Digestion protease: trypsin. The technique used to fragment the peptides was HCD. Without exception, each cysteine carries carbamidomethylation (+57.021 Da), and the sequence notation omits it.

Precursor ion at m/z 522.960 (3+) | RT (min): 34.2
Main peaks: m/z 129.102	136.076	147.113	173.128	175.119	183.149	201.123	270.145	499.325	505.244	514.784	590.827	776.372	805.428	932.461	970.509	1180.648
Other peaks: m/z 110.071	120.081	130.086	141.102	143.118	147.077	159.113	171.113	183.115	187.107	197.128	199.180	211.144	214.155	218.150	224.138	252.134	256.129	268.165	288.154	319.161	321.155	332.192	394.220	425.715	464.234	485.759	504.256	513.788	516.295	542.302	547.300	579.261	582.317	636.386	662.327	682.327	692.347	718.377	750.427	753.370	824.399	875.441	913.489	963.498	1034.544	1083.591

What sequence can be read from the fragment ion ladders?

The precursor sits at m/z 522.960 with charge 3+, so the neutral mass is 1565.858 Da.

The y-ion series, read from the C-terminus, with a start of 19.018 (water plus a proton):
y1 147.113: +128.095 = K
y2 218.150: +71.037 = A
y ion 499.325: +281.175 = residues not identified by this step
y ion 636.386: +137.061 = H
y ion 750.427: +114.041 = N
y ion 913.489: +163.062 = Y
y ion 970.509: +57.020 = G
y ion 1083.591: +113.082 = L/I
y ion 1180.648: +97.057 = P
The whole peptide (MH+) lies 386.22 above the last y ion, matching residues not identified by this step

We read the b series from the N-terminus, starting from a proton (1.007):
b2 201.123: +200.116 = a gap consistent with L/I + S, or T + V
b3 288.154: +87.031 = S

The complement of y 1180.648 lies 99.07 from b 288.154: V

Putting the steps together: [200.116]SVPLGYNH[281.175]AK. This is not a full sequence. L = Leu or Ile.

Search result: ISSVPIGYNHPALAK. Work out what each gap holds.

200.116 Da is IS, whose residues add up to 200.116.
281.175 Da is PAL, whose residues add up to 281.174.
The whole peptide comes to 1565.857 Da, against 1565.858 measured.

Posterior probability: 0.99
Annotated peaks:
| m/z | ion |
|---|---|
| 110.071 | Imm-H |
| 129.102 | y1-H2O+ |
| 130.086 | y1-NH3+ |
| 136.076 | Imm-Y |
| 143.118 | IG-CO internal |
| 147.113 | y1+ |
| 159.113 | SV-CO internal |
| 171.113 | IG internal |
| 173.128 | a2+ |
| 183.115 | b2-H2O+ |
| 183.149 | PI-CO internal |
| 187.107 | SV internal |
| 197.128 | VP internal |
| 201.123 | b2+ |
| 211.144 | PI internal |
| 218.150 | y2+ |
| 268.165 | PIG internal |
| 270.145 | b3-H2O+ |
| 288.154 | b3+ |
| 485.759 | y9++ |
| 499.325 | y5+ |
| 542.302 | y10++ |
| 582.317 | y11-NH3++ |
| 590.827 | y11++ |
| 636.386 | y6+ |
| 682.327 | PIGYNH internal |
| 750.427 | y7+ |
| 913.489 | y8+ |
| 970.509 | y9+ |
| 1083.591 | y10+ |
| 1180.648 | y11+ |